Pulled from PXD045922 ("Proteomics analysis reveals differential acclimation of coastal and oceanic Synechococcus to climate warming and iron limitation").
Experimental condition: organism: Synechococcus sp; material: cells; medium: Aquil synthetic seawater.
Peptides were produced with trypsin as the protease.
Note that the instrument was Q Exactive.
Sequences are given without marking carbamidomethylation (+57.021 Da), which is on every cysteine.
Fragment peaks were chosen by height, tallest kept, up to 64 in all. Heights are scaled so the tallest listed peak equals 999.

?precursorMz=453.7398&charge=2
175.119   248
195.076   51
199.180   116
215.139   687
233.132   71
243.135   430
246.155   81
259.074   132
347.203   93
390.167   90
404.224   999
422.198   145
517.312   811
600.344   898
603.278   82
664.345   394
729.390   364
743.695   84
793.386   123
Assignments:
* 404.224 = y4
* 600.344 = y6-CH4SO
* 517.312 = y5
* 215.139 = a2
* 243.135 = b2
* 664.345 = y6
* 729.390 = y7-CH4SO
* 175.119 = y1
* 793.386 = y7
* 347.203 = y3
* 390.167 = b3
* 246.155 = y2
Possible peptides:
#1 IEM[+15.9949]LGTAR, weak, 50%
#2 LEM[+15.9949]LGTAR, weak, 50%
Mass alone cannot separate the I and L versions.